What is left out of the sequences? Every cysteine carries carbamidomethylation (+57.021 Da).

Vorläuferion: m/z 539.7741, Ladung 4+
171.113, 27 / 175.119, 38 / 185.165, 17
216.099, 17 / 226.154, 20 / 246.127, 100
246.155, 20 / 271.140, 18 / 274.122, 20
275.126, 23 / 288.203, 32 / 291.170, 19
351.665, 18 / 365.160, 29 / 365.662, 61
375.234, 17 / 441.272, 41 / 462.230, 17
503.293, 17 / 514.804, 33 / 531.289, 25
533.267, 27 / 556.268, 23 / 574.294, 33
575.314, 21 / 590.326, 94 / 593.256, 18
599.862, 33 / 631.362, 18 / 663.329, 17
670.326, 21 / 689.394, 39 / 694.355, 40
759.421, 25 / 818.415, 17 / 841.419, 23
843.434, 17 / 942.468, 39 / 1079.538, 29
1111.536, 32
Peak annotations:
175.12,y1
246.13,a2
271.14,internal GVN
274.12,b2
462.23,y4
533.27,y5
556.27,y10²⁺
670.33,y6
1111.54,y10
Shortlist:
- CLIGVNYPKPMVNHAEASR - 90%
Formula: C93H150N28O27S2
Monoisotopic mass: 2155.0667 Da
Intensity explained: 25%
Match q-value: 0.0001
Protein: Cryptochrome-1 (Cry1, P97784)
Precursor neutral mass: 2155.067 Da
Residues the ladder does not order: C1-L2, I3-K9, P10-N13, E16-S18

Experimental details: The sample is from Mus musculus. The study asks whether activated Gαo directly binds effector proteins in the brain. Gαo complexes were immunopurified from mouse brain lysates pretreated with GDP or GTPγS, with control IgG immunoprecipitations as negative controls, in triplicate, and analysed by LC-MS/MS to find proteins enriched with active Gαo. Conditions of this sample: material: whole brain lysate immunoprecipitate; treatment: control IgG IP; extract: gel plug in-gel tryptic digest. enzyme=trypsin. Instrument = Q Exactive Plus; fragmentation = HCD.